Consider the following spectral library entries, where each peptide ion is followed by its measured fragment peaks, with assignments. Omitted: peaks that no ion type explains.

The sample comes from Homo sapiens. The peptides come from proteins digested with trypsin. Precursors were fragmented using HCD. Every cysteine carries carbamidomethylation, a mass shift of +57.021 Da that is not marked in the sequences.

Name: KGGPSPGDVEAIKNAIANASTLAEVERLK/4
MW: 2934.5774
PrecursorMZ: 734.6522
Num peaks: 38
102.056 11 immonium E
129.102 100 y1-H2O
130.087 6 y1-NH3
147.113 8 y1
157.134 7 int AI-CO
158.092 11 int NA-CO
185.129 9 int AI
186.087 19 int NA
187.144 13 int TL-CO
212.103 7 int GGP
215.139 6 int TL
226.118 7 b3-NH3
270.108 7 int PGD
299.172 12 int NAI
416.300 11 y3
422.749 7 y7++
498.304 6 int VERL
545.344 13 y4
644.410 26 y5
675.854 7 b14++
676.357 9 b14++ isotope
696.329 17 b8
711.373 18 b15++
755.441 8 y6-H2O
767.917 11 b16++
773.453 36 y6
795.401 16 b9
803.435 10 b17++
844.488 68 y7
860.453 11 b18++
914.524 7 y17++
924.443 13 b10
957.575 23 y8
995.480 22 b11
996.478 22 b11 isotope
1058.628 15 y9
1108.567 30 b12
1145.656 13 y10
Conf.: very high

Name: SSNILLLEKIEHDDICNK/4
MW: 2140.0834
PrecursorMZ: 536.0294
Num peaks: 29
102.055 63 immonium E
110.072 30 immonium H
129.102 65 y1-H2O
147.076 100 a2
147.113 18 y1
157.061 14 b2-H2O
175.072 67 b2
261.156 21 y2
315.167 18 int SNI
341.218 20 int NIL
421.185 25 y3
451.193 13 y7++
531.774 14 precursor-NH3++++
534.269 21 y4
542.945 34 y13+++
572.259 15 y9++
580.639 28 y14+++
618.333 19 y15+++
636.305 22 y10++
649.296 20 y5
700.826 34 y11++
757.366 71 y12++
764.323 17 y6
813.911 88 y13++
814.415 96 y13++ isotope
870.454 89 y14++
901.379 18 y7
1030.423 18 y8
1143.494 20 y9
Conf.: very high

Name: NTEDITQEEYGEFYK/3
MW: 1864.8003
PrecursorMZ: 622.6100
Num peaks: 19
129.102 12 y1-H2O
130.086 12 y1-NH3
136.075 100 immonium Y
147.113 36 y1
187.070 9 int GE
310.175 42 y2
328.113 17 b3-NH3
334.138 8 int GEF
350.133 15 int EYG
442.152 48 b4-H2O
457.244 17 y3
555.238 49 b5-H2O
586.287 8 y4
638.278 26 y10-H2O++
643.304 68 y5
784.346 11 b7-H2O
806.369 59 y6
935.420 26 y7
1064.466 14 y8
Conf.: very high

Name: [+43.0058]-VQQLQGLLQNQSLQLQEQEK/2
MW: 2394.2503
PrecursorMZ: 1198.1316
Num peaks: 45
143.082 16 b1
147.113 11 y1
240.098 25 int QE-H2O
242.150 29 int QL
257.124 68 int QQ
258.109 12 int QE
258.145 15 y2-H2O
271.140 63 b2
276.156 18 y2
299.171 16 int LQG
356.193 43 int LQN
370.209 33 int QQL
382.172 13 b3-NH3
386.203 21 y3-H2O
387.187 18 y3-NH3
399.198 100 b3
404.214 23 y3
412.255 13 int LQGL
498.268 14 int QQLQ
512.283 67 b4
515.246 15 y4-H2O
533.256 42 y4
643.305 13 y5-H2O
644.287 20 y5-NH3
661.315 45 y5
680.335 14 b6-NH3
697.363 88 b6
774.399 50 y6
810.447 11 b7
885.431 19 y7-NH3
902.457 28 y7
1015.545 17 y8
1102.573 33 y9
1213.610 11 y10-NH3
1230.631 12 y10
1327.654 11 y11-NH3
1344.674 39 y11
1455.710 26 y12-NH3
1472.737 20 y12
1585.820 21 y13
1586.821 37 y13 isotope
1738.906 9 y15-NH3
1755.920 25 y15
1756.926 32 y15 isotope
1866.957 8 y16-NH3
Conf.: very high